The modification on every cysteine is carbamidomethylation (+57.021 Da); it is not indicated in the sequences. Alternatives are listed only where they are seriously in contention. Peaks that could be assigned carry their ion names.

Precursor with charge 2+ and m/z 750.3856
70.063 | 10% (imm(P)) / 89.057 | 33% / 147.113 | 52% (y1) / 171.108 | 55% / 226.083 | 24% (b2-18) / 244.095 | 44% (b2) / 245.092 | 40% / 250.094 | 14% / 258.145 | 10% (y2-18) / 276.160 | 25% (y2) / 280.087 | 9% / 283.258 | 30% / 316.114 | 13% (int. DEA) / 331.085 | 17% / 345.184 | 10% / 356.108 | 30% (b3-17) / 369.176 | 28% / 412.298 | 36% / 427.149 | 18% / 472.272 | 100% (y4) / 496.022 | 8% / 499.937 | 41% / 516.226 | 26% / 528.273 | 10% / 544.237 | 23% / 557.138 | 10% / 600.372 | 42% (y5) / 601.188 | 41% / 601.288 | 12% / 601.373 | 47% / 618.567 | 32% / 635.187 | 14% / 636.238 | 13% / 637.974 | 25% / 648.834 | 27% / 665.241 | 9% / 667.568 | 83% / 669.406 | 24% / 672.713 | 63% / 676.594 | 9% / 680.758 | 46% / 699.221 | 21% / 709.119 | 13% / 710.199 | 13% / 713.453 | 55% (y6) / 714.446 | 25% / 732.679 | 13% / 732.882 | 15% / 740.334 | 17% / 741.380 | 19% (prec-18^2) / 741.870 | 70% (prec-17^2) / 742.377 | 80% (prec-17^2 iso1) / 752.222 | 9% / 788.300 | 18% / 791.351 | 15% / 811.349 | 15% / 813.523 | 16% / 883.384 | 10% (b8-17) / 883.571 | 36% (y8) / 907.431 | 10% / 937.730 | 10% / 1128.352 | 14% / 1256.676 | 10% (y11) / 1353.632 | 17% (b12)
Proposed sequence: NEEDEAVIKPVEK
P(correct): 0.99
Modifications: none
Chemical formula: C64H106N16O25
Calculated mass: 1498.7515 Da
Precursor mass error: +3.4 ppm
Explained intensity: 38%
Cleavages seen: 7 of 12
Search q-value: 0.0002
Order not fixed by the main ion series: N1-E2, E3-E5, A6-V7, P10-V11

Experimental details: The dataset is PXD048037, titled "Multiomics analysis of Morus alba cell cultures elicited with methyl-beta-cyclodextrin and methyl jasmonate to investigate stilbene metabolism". This one is from Morus alba. Conditions of this sample: material: suspension culture cells; extract: total protein, phenol extraction, tryptic digest; time: 72 h. The peptides result from digestion with trypsin. For these measurements the instrument was 6550 iFunnel Q-TOF LC/MS and fragmentation was done by CID.